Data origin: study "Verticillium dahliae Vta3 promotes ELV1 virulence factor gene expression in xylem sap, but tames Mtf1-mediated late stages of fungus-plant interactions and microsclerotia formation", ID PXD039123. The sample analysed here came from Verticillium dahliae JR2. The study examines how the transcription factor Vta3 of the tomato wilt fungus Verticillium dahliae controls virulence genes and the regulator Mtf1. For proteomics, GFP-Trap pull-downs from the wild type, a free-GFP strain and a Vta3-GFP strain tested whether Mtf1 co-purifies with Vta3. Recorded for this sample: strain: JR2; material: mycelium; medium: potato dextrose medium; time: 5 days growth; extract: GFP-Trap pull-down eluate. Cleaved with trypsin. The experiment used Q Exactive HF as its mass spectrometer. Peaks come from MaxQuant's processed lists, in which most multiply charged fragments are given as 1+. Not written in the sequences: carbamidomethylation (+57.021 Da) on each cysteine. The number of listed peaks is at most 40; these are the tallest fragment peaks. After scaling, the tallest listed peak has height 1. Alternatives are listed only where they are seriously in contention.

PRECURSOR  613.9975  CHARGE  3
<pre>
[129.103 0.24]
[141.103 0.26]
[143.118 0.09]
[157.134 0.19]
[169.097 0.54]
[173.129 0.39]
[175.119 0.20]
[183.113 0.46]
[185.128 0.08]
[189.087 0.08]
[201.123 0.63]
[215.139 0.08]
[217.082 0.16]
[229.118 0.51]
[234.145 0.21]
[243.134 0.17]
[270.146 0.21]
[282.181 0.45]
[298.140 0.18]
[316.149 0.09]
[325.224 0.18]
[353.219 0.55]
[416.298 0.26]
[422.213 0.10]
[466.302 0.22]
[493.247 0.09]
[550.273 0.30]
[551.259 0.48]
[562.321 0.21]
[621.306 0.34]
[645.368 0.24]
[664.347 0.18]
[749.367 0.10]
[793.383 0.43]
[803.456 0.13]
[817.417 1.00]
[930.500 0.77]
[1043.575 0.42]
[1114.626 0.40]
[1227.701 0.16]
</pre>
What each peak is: y1 175.119, y3 416.298, y5 645.368, y7 817.417, y8 930.500, y9 1043.575, y10 1114.626, y11 1227.701, b2 229.118, b3 316.149, b3-H2O 298.140, a2 201.123, int PA-CO 141.103, int AL-CO 157.134, int PA 169.097, int AL 185.128, int SE-CO 189.087, int SE 217.082, int PAL 282.181, int PALA 353.219, int PALAL 466.302
Assignment: LDSEPALALLGDNDKLR
Estimated confidence: near certain, 99%
Lower-ranked matches: -
Modifications: none
Error: -1.7 ppm
Explained intensity: 63%
Bonds covered: 10 of 16
Residues whose order the peaks leave open: L1-D2, E4-A6, G11-D12, N13-D14, K15-L16